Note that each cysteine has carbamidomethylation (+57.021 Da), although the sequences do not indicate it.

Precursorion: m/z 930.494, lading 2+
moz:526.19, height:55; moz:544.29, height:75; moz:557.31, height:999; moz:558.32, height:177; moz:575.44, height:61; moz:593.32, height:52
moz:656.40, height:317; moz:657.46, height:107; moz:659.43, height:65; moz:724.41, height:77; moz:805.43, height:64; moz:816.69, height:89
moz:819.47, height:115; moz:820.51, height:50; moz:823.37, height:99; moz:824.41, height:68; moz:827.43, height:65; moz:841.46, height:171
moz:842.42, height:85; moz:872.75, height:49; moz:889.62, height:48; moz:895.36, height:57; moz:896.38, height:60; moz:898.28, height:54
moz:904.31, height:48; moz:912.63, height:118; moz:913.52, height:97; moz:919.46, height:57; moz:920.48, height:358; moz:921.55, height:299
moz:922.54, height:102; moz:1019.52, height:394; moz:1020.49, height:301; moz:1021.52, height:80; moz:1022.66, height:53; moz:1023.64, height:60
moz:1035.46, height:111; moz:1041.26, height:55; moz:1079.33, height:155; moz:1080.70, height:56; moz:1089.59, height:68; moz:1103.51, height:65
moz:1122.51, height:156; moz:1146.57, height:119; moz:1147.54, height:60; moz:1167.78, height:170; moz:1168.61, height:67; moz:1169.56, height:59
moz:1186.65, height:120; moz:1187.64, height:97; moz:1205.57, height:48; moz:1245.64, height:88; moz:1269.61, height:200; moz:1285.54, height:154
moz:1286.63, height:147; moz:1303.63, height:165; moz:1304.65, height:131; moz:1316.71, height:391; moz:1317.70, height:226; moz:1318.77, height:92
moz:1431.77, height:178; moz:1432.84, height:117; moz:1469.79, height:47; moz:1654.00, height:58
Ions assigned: 557.31: y5; 656.40: y6 +V; 819.47: y7 +Y; 920.48: y8 +T; 1019.52: y9 +V; 1316.71: y12 +PTV; 1431.77: y13 +D; 816.69: y15^2+ +SI; 544.29: b5; 841.46: b8 +PTV; 1303.63: b12; 526.19: b5-H2O; 724.41: b7-H2O; 823.37: b8-H2O; 1023.64: b10-H2O; 1186.65: b11-H2O; 558.32: y5 13C; 657.46: y6 13C; 820.51: y7 13C; 824.41: b8-H2O 13C; 842.42: b8 13C; 1020.49: y9 13C; 1187.64: b11-H2O 13C; 1304.65: b12 13C; 1317.70: y12 13C; 1432.84: y13 13C
Likeliest peptide: EVSIDPTVVTYVPTSPR
Estimated probability: 99%
Also possible: none found
Modifications: none; Calculated mass: 1858.9676 Da; Share of listed intensity explained: 60%; Cleavages seen: 8 of 16; From protein: Protein lap4 (CGI_10025025, K1QIL3); Protein positions: 602-618; Taxon: Magallana gigas; Neutral mass: 1858.973 Da

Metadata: Derived from Magallana gigas. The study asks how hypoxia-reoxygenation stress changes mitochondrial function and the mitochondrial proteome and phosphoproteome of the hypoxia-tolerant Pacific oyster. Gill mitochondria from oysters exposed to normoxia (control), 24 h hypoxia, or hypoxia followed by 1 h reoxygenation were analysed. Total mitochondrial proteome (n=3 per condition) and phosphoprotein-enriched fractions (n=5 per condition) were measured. Proteolysis: trypsin. The fragment scans are low resolution (about ±0.5 m/z).